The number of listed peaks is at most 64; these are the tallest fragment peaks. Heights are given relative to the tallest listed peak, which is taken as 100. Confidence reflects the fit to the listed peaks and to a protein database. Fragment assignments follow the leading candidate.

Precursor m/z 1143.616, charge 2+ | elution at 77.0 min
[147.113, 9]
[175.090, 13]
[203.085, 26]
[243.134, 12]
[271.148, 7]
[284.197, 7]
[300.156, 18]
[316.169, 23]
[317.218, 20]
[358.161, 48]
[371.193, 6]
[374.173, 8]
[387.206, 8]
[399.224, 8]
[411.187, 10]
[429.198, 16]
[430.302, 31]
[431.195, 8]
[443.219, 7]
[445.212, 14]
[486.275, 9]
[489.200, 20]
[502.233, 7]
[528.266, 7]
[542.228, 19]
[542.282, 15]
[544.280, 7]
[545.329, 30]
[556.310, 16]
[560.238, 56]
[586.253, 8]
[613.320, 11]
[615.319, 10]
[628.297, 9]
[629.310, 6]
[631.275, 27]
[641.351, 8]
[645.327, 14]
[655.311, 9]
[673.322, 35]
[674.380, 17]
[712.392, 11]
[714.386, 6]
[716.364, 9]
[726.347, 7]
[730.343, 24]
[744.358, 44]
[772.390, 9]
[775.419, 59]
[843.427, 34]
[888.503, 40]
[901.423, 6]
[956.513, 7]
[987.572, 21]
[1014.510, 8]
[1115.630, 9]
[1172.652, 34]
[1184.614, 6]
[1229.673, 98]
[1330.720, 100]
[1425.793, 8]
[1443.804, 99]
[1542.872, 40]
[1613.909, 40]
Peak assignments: 147.113 = y1; 317.218 = y3; 430.302 = y4; 545.329 = y5; 775.419 = y7; 888.503 = y8; 987.572 = y9; 1115.630 = y10; 1172.652 = y11; 1229.673 = y12; 1330.720 = y13; 1443.804 = y14; 1542.872 = y15; 1613.909 = y16; 203.085 = b2; 316.169 = b3; 445.212 = b4; 560.238 = b5; 673.322 = b6; 744.358 = b7; 843.427 = b8; 956.513 = b9; 1425.793 = y14-H2O; 542.228 = b5-H2O; 655.311 = b6-H2O; 726.347 = b7-H2O; 175.090 = a2; 645.327 = a6; 716.364 = a7; 243.134 = int(LE); 284.197 = int(IAV); 300.156 = int(DIA); 358.161 = int(LED); 374.173 = int(MLE); 399.224 = int(DIAV); 429.198 = int(EDIA); 489.200 = int(MLED)
Candidate sequences: {"AMLEDIAVLTGGQVITEDLGLK": "secure"}
Modifications: none; Molecular formula: C100H172N24O34S; Matched intensity: 80%; Bonds covered: 18 of 21; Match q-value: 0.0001; Protein match: Chaperonin GroEL (groL, A0A857DKG4); Protein positions: 285-306; Protein's organism: Dehalobacter restrictus; Precursor neutral mass: 2285.217 Da

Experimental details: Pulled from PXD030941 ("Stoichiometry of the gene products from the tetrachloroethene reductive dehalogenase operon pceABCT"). Origin (species): Dehalobacter restrictus. The proteins were cleaved with trypsin. Instrument used: Orbitrap Exploris 480. Fragmentation used: HCD.